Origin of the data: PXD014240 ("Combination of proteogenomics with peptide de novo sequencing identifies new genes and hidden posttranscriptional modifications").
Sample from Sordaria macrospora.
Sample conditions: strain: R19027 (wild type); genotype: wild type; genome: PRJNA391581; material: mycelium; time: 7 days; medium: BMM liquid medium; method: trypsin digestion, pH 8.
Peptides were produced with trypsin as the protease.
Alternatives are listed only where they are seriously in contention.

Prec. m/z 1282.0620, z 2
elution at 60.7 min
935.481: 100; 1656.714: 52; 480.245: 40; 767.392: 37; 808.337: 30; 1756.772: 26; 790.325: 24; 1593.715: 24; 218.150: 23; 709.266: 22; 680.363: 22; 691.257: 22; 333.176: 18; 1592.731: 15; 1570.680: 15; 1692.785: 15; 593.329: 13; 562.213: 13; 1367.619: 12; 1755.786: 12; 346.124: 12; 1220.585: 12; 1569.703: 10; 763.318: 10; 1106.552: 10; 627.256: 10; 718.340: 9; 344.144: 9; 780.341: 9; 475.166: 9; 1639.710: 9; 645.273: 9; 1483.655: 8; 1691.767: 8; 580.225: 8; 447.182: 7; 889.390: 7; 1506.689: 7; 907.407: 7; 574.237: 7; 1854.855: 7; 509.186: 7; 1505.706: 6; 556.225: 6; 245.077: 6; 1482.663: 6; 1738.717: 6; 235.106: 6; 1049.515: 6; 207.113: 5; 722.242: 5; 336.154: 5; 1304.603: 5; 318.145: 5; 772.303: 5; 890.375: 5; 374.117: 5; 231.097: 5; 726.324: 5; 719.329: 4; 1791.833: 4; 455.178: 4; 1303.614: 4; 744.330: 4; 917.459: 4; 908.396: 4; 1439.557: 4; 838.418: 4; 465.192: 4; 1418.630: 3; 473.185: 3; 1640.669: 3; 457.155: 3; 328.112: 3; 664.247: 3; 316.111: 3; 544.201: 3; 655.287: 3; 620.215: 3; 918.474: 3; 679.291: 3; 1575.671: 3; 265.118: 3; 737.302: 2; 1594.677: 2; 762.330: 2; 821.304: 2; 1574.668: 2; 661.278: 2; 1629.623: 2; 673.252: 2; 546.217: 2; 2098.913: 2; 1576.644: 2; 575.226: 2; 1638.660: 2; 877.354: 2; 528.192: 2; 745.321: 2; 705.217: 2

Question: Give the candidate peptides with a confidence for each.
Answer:
1. AYTEDEVVSSDM[Oxidation]NGNPASSIFDAK (0.99)

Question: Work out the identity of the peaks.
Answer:
207.113,a2
218.150,y2
231.097,internal-TE
235.106,b2
245.077,internal-ED
265.118,internal-YT
318.145,b3-H2O
328.112,internal-TED-H2O
333.176,y3
336.154,b3
344.144,internal-DEV
346.124,internal-TED
374.117,internal-EDE
447.182,b4-H2O
465.192,b4
473.185,internal-EDEV
475.166,internal-TEDE
480.245,y4
509.186,internal-YTED
562.213,b5-H2O
580.225,b5
593.329,y5
680.363,y6
691.257,b6-H2O
709.266,b6
767.392,y7
780.341,a7
790.325,b7-H2O
808.337,b7
838.418,y8
889.390,b8-H2O
907.407,b8
917.459,y9-H2O
935.481,y9
1049.515,y10
1106.552,y11
1220.585,y12
1367.619,y13
1439.557,b13-H2O
1482.663,y14
1483.655,y14 M+1
1569.703,y15
1639.710,y16-NH3
1656.714,y16
1755.786,y17
1854.855,y18
2098.913,y20